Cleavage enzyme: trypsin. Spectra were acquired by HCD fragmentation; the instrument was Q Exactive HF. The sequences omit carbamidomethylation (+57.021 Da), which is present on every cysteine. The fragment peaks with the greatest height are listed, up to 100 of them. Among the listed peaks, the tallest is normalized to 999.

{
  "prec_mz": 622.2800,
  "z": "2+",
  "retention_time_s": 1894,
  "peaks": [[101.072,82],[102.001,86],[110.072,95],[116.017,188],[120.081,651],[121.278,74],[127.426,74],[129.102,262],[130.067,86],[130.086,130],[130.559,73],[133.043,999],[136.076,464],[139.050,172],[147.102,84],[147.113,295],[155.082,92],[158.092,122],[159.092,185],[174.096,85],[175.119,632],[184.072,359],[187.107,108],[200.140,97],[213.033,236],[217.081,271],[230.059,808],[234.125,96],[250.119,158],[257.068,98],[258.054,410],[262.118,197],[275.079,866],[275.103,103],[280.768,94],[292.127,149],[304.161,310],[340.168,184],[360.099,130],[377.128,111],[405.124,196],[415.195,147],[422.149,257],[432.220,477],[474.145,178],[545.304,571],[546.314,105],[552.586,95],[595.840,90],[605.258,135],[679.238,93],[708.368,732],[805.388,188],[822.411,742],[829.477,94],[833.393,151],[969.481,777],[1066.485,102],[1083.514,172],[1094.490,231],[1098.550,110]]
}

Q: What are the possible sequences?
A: CNFNYLQER 0.99

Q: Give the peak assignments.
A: 133.043 = a1 | 275.079 = b2 | 969.481 = y7 | 822.411 = y6 | 708.368 = y5 | 120.081 = Imm-F | 175.119 = y1 | 545.304 = y4 | 432.220 = y3 | 136.076 = Imm-Y | 258.054 = b2-NH3 | 304.161 = y2 | 422.149 = b3 | 262.118 = internal NF | 405.124 = b3-NH3 | 805.388 = y6-NH3 | 1083.514 = y8 | 415.195 = y3-NH3 | 158.092 = y1-NH3 | 257.068 = b2-H2O | 234.125 = internal NF-CO | 101.072 = Imm-Q

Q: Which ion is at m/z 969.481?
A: Ion: y7. m/z: 969.481. Corresponds to the last 7 residues (FNYLQER), charge 1+.

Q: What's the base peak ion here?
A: That peak, m/z 133.043, is a1: the first residue (C), charge 1+, minus CO.

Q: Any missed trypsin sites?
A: No missed cleavages.